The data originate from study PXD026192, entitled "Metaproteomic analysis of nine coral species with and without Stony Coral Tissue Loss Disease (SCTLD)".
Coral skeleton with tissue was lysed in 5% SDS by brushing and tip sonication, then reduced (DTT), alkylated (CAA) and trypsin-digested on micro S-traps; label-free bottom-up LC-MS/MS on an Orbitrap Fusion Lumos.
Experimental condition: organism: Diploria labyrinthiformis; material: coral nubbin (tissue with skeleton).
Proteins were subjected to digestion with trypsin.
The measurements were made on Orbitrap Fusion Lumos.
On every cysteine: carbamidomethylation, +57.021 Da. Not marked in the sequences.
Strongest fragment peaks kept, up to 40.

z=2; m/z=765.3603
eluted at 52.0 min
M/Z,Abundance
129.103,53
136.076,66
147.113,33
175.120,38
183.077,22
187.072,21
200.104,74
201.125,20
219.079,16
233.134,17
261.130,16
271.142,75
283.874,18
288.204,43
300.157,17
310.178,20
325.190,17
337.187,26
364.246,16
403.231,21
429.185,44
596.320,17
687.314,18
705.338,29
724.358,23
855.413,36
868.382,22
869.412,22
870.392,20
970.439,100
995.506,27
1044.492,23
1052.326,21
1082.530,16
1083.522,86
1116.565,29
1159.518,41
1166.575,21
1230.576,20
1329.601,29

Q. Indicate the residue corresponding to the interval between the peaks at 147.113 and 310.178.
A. A difference of 163.065 is observed; it matches tyrosine (Y), residue mass 163.063.

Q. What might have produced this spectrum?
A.
* EGLM(+15.99)LDSSEELYK | near certain

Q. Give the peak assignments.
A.
ion	m/z
y1	147.113
y2	310.178
y7	855.413
y8	970.439
y9	1083.522
b2	187.072
b3	300.157
y1-H2O	129.103
b4-H2O	429.185
Y immonium	136.076

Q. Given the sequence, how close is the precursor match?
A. We calculate m/z 765.3556, so the error is +6.1 ppm.

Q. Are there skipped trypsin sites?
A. Missed cleavages: none.

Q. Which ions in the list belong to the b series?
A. b2 and b3.

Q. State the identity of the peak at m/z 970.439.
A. m/z 970.439 is due to y8, that is, the last 8 residues (DSSEELYK), charge 1+.